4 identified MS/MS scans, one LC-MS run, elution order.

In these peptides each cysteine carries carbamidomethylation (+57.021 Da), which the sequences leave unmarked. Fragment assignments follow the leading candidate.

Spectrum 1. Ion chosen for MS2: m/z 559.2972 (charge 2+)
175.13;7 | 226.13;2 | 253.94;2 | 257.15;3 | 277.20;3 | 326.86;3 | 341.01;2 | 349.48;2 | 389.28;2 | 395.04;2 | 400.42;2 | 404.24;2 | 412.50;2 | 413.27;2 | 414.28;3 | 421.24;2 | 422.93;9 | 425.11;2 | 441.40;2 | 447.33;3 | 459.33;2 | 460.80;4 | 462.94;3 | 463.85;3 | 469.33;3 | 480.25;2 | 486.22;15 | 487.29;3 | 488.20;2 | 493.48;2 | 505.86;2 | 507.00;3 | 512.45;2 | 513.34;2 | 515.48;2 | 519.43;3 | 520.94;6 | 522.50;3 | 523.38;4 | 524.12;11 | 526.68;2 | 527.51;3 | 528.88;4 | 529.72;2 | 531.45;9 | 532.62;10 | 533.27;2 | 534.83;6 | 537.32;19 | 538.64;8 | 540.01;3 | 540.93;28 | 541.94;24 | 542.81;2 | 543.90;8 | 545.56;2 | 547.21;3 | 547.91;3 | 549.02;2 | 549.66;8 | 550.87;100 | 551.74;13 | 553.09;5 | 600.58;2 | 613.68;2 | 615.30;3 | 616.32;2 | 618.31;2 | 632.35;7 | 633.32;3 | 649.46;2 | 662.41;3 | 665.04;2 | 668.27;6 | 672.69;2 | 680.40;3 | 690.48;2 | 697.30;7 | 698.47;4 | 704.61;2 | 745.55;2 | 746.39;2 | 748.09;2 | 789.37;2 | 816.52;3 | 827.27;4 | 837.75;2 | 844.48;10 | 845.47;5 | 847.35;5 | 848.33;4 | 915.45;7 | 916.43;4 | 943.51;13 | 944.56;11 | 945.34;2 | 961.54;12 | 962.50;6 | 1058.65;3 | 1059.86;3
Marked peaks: y1+ at 175.13; y3+ at 421.24; y5+ at 632.35; y6+ at 746.39; y7+ at 847.35; y8+ at 961.54; b4+ at 486.22; b6+ at 697.30; b7+ at 844.48; b7++ at 422.93; b8+ at 943.51; y2-NH3+ at 257.15; y3-NH3+ at 404.24; y5-NH3+ at 615.30; b6-NH3+ at 680.40; a8+ at 915.45; b4+ isotope at 487.29; y5+ isotope at 633.32; b7+ isotope at 845.47; y7+ isotope at 848.33; y8+ isotope at 962.50
Proposed peptide: RNTNPNFVR
Estimated confidence: 99%
Chemical formula: C47H76N18O14
Observed mass: 1116.580 Da
Peptide ends: one end was not made by the enzyme

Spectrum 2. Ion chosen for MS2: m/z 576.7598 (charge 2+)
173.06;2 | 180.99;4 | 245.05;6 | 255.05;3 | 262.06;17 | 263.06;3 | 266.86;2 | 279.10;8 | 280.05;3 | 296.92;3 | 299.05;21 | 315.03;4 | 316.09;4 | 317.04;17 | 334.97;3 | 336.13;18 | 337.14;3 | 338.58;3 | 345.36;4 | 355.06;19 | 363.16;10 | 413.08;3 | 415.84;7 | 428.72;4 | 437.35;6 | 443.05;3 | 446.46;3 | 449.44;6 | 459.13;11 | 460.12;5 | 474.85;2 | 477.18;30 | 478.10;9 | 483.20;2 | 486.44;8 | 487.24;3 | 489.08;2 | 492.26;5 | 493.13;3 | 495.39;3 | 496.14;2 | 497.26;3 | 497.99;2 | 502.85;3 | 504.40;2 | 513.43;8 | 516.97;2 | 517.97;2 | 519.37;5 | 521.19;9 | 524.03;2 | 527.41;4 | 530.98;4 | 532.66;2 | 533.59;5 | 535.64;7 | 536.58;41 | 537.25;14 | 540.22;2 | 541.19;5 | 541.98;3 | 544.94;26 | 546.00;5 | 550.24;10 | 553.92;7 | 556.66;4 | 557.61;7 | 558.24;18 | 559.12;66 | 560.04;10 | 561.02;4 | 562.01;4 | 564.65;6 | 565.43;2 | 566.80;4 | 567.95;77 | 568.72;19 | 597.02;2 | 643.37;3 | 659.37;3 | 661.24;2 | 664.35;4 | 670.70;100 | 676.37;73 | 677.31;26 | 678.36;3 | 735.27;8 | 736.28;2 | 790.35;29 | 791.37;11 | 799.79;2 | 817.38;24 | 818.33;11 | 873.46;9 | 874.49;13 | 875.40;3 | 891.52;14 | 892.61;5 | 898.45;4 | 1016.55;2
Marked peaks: y2+ at 279.10; y3+ at 336.13; y4+ at 492.26; y6+ at 676.37; y7+ at 790.35; y8+ at 891.52; b2+ at 262.06; b3+ at 363.16; b4+ at 477.18; b6+ at 661.24; b7+ at 817.38; b8+ at 874.49; b9++ at 486.44; y6-NH3+ at 659.37; y8-H2O+ at 873.46; b2-NH3+ at 245.05; b4-H2O+ at 459.13; parent-H2O++ at 567.95; b4+ isotope at 478.10; y6+ isotope at 677.31; y7+ isotope at 791.37; b7+ isotope at 818.33; b8+ isotope at 875.40; y8+ isotope at 892.61
Proposed peptide: M(ox)NTNPSRGPY
Estimated confidence: 99%
Chemical formula: C47H73N15O17S
Observed mass: 1151.505 Da
Peptide ends: one end was not made by the enzyme

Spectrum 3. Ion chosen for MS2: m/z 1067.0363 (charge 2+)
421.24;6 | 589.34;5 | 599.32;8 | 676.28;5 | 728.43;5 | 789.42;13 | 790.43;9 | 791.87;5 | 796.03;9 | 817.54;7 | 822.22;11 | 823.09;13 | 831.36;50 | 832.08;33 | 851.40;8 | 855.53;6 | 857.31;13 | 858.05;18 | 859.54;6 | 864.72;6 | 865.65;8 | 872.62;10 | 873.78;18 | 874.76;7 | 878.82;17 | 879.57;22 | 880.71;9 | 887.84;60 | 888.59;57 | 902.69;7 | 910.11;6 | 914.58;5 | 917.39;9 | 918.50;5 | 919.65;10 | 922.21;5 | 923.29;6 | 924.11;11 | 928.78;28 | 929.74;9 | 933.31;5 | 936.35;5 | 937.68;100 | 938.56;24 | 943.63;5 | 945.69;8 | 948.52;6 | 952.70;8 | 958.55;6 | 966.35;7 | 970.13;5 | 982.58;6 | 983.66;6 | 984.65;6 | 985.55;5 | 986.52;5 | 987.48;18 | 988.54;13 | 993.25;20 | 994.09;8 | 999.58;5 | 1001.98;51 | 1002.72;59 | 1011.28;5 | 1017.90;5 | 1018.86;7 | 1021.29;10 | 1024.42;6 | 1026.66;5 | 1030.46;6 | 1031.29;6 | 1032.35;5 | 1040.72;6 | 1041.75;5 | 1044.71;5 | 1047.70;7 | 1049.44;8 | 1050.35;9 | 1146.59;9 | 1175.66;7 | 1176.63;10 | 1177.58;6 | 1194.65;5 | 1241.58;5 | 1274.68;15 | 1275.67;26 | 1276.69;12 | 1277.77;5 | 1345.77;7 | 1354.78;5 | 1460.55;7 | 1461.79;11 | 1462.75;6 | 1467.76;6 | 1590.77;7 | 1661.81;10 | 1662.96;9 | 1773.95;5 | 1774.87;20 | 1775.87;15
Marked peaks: y8+ at 859.54; y9+ at 958.55; y16++ at 857.31; b4+ at 421.24; b6+ at 589.34; b7+ at 676.28; b8+ at 789.42; b9+ at 917.39; b11+ at 1175.66; b12+ at 1274.68; b14+ at 1460.55; b16++ at 831.36; b17+ at 1773.95; b17++ at 887.84; b19++ at 1001.98; b9+ isotope at 918.50
Proposed peptide: SGFEPASLKEEVGEEAIVEL
Estimated confidence: 99%
Chemical formula: C94H149N21O35
Observed mass: 2132.058 Da
Peptide ends: one end was not made by the enzyme

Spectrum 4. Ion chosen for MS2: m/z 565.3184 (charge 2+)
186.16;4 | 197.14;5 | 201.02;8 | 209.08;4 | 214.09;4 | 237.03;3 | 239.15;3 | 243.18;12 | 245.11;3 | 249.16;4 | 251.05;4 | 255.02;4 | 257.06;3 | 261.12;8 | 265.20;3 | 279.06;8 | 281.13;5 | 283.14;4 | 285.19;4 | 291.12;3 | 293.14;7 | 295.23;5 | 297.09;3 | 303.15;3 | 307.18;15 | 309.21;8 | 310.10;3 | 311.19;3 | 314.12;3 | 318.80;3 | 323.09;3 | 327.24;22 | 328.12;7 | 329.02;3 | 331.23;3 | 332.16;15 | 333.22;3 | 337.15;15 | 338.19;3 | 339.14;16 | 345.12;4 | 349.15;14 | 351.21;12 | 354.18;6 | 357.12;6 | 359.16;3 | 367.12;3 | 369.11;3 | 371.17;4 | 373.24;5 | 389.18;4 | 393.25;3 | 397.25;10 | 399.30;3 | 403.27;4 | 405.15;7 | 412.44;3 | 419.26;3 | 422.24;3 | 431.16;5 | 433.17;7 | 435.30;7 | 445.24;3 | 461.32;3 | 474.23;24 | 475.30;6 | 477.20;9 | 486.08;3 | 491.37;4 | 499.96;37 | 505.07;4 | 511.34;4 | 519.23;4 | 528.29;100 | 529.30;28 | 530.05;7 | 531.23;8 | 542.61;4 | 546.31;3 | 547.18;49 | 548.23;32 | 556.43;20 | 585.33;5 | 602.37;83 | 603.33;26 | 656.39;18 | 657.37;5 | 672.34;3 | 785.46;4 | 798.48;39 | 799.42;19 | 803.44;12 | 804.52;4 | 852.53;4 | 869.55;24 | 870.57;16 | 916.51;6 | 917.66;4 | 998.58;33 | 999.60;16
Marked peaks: y2+ at 261.12; y3+ at 332.16; y5+ at 528.29; y6+ at 656.39; y7+ at 803.44; y8+ at 916.51; b2+ at 214.09; b3+ at 327.24; b4+ at 474.23; b5+ at 602.37; b7+ at 798.48; b8+ at 869.55; b9+ at 998.58; y2-H2O+ at 243.18; y7-H2O+ at 785.46; b2-NH3+ at 197.14; b3-H2O+ at 309.21; b5-NH3+ at 585.33; b8-NH3+ at 852.53; a2+ at 186.16; parent-H2O++ at 556.43; b4+ isotope at 475.30; y5+ isotope at 529.30; b5+ isotope at 603.33; y6+ isotope at 657.37; b7+ isotope at 799.42; y7+ isotope at 804.52; b8+ isotope at 870.57; y8+ isotope at 917.66; b9+ isotope at 999.60
Proposed peptide: NVIFQPVAEL
Estimated confidence: 99%
Chemical formula: C53H84N12O15
Observed mass: 1128.622 Da
Peptide ends: one end was not made by the enzyme

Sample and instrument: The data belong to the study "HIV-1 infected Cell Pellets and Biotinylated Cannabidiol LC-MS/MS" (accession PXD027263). Taxon: Homo sapiens. Conditions of this sample: strain: U1 (HIV-1 infected promonocytic cell line); material: cell lysate, PMA-differentiated monocyte-derived macrophages; treatment: D-biotin (control bait); extract: streptavidin pull-down, low salt wash (TNE50 + 0.1% NP40). The enzyme used for digestion was trypsin. Mass spectrometer Orbitrap Fusion, fragmentation CID. Low-resolution MS/MS; allow 0.5 m/z on fragment masses.